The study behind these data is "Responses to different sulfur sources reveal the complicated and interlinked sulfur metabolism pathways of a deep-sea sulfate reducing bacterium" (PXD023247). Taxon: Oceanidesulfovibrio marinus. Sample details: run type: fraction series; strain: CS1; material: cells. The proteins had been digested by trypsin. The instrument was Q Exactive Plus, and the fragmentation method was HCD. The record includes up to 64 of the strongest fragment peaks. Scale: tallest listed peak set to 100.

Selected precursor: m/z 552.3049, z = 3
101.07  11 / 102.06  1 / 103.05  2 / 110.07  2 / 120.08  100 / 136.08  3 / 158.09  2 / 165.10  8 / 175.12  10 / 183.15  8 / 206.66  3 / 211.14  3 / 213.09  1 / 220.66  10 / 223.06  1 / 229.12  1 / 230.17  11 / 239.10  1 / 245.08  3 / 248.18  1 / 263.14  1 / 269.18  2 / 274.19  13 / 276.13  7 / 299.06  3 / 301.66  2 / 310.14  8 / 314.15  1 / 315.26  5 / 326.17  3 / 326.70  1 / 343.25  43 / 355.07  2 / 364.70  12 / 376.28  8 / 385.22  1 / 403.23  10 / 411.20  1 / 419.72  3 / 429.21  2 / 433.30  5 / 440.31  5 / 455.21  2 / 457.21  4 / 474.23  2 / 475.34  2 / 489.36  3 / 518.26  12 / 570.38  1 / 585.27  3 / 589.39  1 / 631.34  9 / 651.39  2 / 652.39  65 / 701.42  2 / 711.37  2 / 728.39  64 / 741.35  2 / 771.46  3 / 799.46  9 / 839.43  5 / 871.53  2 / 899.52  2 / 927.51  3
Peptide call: [TMT6plex]-LPPDFQPLDEVR
Conf.: very high, 99%
Modifications: a TMT 6/10/11-plex tag on the N-terminus; Share of listed intensity explained: 86%; Protein's organism: Oceanidesulfovibrio marinus; Precursor neutral mass: 1653.893 Da; Residues the ladder does not order: P3-D4
Peak assignments:
101.07	imm Q
102.06	imm E
120.08	imm F
158.09	y1-NH3
175.12	y1
183.15	internal PL-CO
211.14	internal PL
213.09	internal PD
229.12	internal LD
230.17	whole tag
245.08	internal DE
274.19	y2
276.13	internal FQ
310.14	internal PPD
315.26	a1
326.17	internal PLD
343.25	b1
364.70	y6++
385.22	y3-H2O
403.23	y3
419.72	y7-H2O++
440.31	b2
455.21	internal PLDE
457.21	internal PPDF
518.26	y4
585.27	internal PPDFQ
631.34	y5
652.39	b4
711.37	y6-NH3
728.39	y6
771.46	a5
799.46	b5
839.43	y7-NH3
899.52	a6
927.51	b6